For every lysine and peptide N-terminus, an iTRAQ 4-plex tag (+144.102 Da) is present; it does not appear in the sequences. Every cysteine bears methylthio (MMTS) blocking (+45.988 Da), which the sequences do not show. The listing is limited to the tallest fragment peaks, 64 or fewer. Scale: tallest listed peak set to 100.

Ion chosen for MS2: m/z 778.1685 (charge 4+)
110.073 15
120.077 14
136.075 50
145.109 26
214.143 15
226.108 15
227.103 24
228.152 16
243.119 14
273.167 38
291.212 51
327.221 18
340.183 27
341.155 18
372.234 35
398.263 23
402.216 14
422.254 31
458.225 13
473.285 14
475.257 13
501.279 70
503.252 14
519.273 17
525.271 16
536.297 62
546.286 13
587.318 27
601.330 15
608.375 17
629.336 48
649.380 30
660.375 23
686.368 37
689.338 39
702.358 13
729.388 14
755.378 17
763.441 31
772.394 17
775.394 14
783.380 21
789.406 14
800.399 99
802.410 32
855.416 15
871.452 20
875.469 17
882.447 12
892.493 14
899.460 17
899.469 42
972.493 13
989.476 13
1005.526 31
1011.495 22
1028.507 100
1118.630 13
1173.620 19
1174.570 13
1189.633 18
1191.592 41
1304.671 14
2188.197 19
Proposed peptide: QVEQGNVEYLYNPELAINQNINMK
ID confidence: probable, 90%
Modified residues: only the fixed ones
Molecular formula: C131[13C]6H217N35[15N]2O43S
Calculated mass: 3108.5794 Da
Bond coverage: 14 of 23
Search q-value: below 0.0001
Protein: Heterodisulfide reductase subunit B (DN052_09280, A0A2W1K1P5)
Protein's organism: Acidithiobacillus ferrooxidans
Neutral mass: 3108.645 Da
Residues whose order the peaks leave open: G5-N6, Y9-L10, Y11-L15, A16-I17, N18-N20
Annotated peaks: 291.212 (y_1), 422.254 (y_2), 536.297 (y_3), 649.380 (y_4), 1005.526 (y_7), 1189.633 (y_9), 273.167 (b_1), 372.234 (b_2), 501.279 (b_3), 629.336 (b_4), 800.399 (b_6), 899.469 (b_7), 1028.507 (b_8), 1304.671 (b_10), 519.273 (y_3-NH3), 783.380 (b_6-NH3), 882.447 (b_7-NH3), 1011.495 (b_8-NH3), 473.285 (a_3), 227.103 (PE internal), 340.183 (PEL internal), 136.075 (imm Y), 145.109 (cleaved tag)

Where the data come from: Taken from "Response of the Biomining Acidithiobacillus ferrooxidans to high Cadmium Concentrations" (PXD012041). Derived from Acidithiobacillus ferrooxidans ATCC 53993. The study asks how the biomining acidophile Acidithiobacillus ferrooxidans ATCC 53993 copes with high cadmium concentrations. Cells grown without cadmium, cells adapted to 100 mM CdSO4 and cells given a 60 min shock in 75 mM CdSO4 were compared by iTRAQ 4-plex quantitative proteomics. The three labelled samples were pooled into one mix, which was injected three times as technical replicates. The sample: strain: ATCC 53993; material: cells; itraq mix: control (114), adapted to 100 mM CdSO4 (115), 60 min shock in 75 mM CdSO4 (116). Peptides were generated by digestion with trypsin. Data acquired on TripleTOF 5600.